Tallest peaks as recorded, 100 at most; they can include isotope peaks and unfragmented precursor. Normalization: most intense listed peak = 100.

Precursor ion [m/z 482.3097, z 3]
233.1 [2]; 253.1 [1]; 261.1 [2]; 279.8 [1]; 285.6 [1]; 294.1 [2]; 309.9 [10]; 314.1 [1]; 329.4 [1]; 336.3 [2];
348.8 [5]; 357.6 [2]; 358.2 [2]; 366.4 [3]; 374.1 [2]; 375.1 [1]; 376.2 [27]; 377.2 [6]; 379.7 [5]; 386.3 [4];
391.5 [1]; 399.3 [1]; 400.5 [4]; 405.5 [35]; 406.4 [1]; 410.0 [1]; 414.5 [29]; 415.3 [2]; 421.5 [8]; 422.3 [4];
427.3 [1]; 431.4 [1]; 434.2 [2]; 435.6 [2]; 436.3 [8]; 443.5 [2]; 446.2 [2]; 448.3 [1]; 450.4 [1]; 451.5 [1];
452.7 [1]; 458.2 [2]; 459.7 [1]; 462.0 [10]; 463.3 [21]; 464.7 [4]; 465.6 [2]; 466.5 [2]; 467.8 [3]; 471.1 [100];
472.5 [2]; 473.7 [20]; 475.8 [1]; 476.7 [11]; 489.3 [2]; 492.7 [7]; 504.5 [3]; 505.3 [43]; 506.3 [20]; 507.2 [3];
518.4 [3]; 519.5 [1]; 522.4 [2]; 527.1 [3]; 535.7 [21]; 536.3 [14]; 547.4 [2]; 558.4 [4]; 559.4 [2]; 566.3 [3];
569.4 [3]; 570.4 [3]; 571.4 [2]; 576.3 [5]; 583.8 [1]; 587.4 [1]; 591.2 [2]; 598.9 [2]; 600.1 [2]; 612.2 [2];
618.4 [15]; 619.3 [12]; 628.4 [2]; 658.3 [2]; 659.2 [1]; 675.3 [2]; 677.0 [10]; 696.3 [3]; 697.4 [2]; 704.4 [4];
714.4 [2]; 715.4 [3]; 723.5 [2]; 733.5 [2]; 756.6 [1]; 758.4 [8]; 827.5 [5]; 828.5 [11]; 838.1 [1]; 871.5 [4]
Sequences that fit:
1) (+229.16)-GVLQSLIEK(+229.16) (99%)
Calculated mass: 1443.9067 Da
Precursor mass error: +0.4 ppm
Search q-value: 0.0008
Species: Homo sapiens
Measured neutral mass: 1443.907 Da
Identified fragments:
y_3^2 309.9
y_4^2 366.4
y_1 376.2
y_1 13C 377.2
b_2 386.3
b_6-18^2 405.5
b_6^2 414.5
b_7-18^2 462.0
b_7^2 471.1
y_6^2 473.7
precursor-18^3 476.7
y_2 505.3
b_8^2 535.7
y_3 618.4
b_5 714.4
b_6 827.5

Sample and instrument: The sample analysed here came from Homo sapiens. Conditions of this sample: run type: fraction series; strain: Jurkat; material: cells; health: T-cell acute lymphoblastic leukemia cell line; time: 4 hours; tmt channels: vehicle (DMSO) x3, ALV1 1 µM, ALV2 1 µM; fraction: 3. Cleaved with trypsin. Note that the data were acquired on Orbitrap Fusion Lumos with CID fragmentation. Fragment masses are of low resolution, good to about 0.5 m/z.